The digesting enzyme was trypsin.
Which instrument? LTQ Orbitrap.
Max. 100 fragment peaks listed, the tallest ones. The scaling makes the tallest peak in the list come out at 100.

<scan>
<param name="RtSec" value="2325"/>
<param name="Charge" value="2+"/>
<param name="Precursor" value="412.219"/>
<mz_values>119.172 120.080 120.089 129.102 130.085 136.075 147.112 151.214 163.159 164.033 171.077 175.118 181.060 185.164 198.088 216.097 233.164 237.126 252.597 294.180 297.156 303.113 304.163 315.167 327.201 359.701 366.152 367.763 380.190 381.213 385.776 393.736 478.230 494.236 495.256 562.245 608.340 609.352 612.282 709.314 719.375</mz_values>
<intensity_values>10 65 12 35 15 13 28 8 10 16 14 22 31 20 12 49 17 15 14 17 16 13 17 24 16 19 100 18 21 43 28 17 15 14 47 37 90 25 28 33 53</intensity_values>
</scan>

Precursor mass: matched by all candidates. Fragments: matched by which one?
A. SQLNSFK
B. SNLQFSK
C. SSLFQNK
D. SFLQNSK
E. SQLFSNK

A, that is, SQLNSFK. Per candidate, the matched b and y ions number 6 for A, 3 for B, 1 for C, 1 for D and 4 for E.

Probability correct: 98%
Ions assigned:
- 147.112: y1 +K
- 294.180: y2 +F
- 381.213: y3 +S
- 495.256: y4 +N
- 608.340: y5 +L
- 216.097: b2 +SQ
- 129.102: y1-H2O
- 130.085: y1-NH3
- 478.230: y4-NH3
- 719.375: y6-NH3
- 359.701: y6-H2O^2
- 198.088: b2-H2O
- 297.156: int. LNS-H2O
- 315.167: int. LNS
- 120.080: F immonium